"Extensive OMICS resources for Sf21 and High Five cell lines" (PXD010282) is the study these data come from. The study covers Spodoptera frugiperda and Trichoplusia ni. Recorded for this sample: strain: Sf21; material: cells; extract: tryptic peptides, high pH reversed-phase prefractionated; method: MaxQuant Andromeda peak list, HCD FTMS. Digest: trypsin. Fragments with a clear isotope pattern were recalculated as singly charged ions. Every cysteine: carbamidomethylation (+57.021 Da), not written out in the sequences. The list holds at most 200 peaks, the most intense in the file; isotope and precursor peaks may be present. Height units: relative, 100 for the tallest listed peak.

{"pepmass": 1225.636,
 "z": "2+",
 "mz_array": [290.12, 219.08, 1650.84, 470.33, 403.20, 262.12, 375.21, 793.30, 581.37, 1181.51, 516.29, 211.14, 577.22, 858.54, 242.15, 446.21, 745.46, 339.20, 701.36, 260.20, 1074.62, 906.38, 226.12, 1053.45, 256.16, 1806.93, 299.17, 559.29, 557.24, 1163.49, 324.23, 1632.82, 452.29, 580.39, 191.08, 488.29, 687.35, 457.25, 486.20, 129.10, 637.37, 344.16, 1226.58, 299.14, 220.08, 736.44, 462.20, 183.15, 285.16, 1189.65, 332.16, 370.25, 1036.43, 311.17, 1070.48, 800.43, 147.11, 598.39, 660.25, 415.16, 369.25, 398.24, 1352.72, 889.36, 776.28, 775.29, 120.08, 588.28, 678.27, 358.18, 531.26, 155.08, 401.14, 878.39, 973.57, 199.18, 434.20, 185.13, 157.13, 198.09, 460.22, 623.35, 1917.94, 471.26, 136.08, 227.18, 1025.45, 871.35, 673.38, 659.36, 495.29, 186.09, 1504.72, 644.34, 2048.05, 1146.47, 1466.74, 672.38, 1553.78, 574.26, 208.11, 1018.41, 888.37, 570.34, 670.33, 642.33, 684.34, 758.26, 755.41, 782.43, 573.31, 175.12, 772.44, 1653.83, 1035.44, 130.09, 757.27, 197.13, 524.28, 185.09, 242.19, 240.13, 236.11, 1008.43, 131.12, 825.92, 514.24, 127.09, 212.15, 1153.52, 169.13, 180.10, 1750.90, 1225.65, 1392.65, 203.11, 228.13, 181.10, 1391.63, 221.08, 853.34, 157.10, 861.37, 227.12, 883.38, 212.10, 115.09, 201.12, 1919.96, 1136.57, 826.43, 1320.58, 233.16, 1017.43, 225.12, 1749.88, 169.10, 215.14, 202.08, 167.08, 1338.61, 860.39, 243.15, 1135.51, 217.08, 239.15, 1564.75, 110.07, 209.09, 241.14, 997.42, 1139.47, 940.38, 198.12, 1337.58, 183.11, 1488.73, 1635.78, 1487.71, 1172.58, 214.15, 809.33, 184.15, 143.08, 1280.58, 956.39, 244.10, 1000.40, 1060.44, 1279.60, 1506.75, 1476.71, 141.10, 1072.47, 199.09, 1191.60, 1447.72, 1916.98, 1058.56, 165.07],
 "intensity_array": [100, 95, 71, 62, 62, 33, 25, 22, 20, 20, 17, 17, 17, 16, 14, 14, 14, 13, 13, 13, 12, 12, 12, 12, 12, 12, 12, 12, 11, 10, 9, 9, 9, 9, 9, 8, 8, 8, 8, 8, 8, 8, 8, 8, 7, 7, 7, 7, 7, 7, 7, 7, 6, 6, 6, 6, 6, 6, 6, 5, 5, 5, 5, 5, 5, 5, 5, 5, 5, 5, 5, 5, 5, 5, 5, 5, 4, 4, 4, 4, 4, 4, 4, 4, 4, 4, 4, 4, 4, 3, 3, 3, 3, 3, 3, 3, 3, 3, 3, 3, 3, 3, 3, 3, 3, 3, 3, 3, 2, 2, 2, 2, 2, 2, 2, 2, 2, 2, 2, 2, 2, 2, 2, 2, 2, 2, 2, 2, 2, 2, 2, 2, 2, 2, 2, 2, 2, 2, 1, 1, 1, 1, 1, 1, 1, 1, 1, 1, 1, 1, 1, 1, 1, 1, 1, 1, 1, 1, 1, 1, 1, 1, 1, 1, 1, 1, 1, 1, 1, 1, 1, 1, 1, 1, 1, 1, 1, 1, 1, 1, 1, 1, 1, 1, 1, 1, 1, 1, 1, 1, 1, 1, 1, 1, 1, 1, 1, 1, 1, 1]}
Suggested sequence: M[Oxidation]AAILQGVPSNYDTDLFQPLIK (confidence 99%)
PTMs: oxidation on M1
Explained intensity: 69%
Bonds covered: 19 of 21
Observed mass: 2449.257 Da
Peak identities: 290.12 (b3); 219.08 (b2); 1650.84 (y14); 470.33 (y4); 403.20 (b4); 262.12 (a3); 375.21 (a4); 581.37 (y5-NH3); 516.29 (b5); 211.14 (int. PL); 577.22 (int. PSNYD); 858.54 (y7); 242.15 (int. LQ); 745.46 (y6); 339.20 (b4-CH4SO); 701.36 (b7); 260.20 (y2); 1074.62 (y9); 226.12 (b3-CH4SO); 256.16 (int. AAI); 1806.93 (y16); 299.17 (int. LQG); 324.23 (int. PLI); 1632.82 (y14-H2O); 452.29 (b5-CH4SO); 191.08 (a2); 488.29 (a5); 129.10 (y1-H2O); 637.37 (b7-CH4SO); 299.14 (int. PSN); 220.08 (b2 isotope); 736.44 (b8-CH4SO); 462.20 (int. PSNY); 183.15 (int. PL-CO); 285.16 (int. QGV); 1189.65 (y10); 800.43 (b8); 147.11 (y1); 598.39 (y5); 369.25 (int. AAIL); 398.24 (int. LQGV); 1352.72 (y11); 120.08 (Imm-F); 678.27 (int. PSNYDT); 155.08 (b2-CH4SO); 973.57 (y8); 199.18 (int. IL-CO); 185.13 (int. AI); 157.13 (int. AI-CO); 1917.94 (y17-NH3); 136.08 (Imm-Y); 227.18 (int. IL); 186.09 (int. QG); 644.34 (b6); 1466.74 (y12); 1553.78 (y13); 684.34 (b7-NH3); 782.43 (b8-H2O); 130.09 (y1-NH3); 197.13 (int. VP); 185.09 (int. PS); 242.19 (y2-H2O); 825.92 (y14++); 212.15 (int. PL isotope); 169.13 (int. VP-CO); 157.10 (int. GV); 227.12 (b3-CH4SO isotope); 115.09 (int. AA-CO); 202.08 (int. SN); 167.08 (int. PS-H2O); 243.15 (int. LQ isotope); 217.08 (int. DT); 214.15 (int. LQ-CO); 184.15 (int. PL-CO isotope); 143.08 (int. AA); 1916.98 (y17-H2O)